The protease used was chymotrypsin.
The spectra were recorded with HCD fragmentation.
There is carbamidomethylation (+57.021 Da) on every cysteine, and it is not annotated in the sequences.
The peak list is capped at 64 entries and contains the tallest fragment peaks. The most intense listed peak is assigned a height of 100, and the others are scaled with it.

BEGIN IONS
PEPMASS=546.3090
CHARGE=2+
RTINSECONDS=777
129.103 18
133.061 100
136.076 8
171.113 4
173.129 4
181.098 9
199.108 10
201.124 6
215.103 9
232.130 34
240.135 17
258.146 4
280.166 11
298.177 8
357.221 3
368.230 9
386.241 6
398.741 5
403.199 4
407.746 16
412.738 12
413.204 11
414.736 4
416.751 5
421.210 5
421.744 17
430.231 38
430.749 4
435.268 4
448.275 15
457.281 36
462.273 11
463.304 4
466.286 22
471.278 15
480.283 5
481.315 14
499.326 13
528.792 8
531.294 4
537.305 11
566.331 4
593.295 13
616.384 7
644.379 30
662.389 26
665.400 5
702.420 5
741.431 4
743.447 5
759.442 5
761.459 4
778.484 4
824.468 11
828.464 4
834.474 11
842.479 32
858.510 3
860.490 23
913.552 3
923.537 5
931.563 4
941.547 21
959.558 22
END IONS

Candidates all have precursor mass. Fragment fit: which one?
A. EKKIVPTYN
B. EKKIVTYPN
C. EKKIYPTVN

Answer: C
In terms of matched b and y ions, the counts are 8 for A, 8 for B and 14 for C.

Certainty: almost certain
Peak annotations:
- y1, 133.061
- y4, 430.231
- y2, 232.130
- b7-H2O, 842.479
- b5-H2O, 644.379
- b5, 662.389
- b7, 860.490
- b8, 959.558
- b8-H2O, 941.547
- b2-H2O, 240.135
- b7-H2O^2, 421.744
- b8-H2O^2, 471.278
- b4-H2O, 481.315
- y5, 593.295
- b4, 499.326
- y4-NH3, 413.204
- y7, 834.474
- int. PTV-H2O, 280.166
- parent-H2O^2, 537.305
- int. PT, 199.108
- b3-H2O, 368.230
- y2-NH3, 215.103
- int. PT-H2O, 181.098
- int. PTV, 298.177
- imm(Y), 136.076
- int. TV, 201.124
- b3, 386.241
- b8^2, 480.283
- b6, 759.442
- b7^2, 430.749
- int. TV-CO, 173.129
- a8, 931.563
- b2, 258.146
- b6-H2O, 741.431
- int. PT-CO, 171.113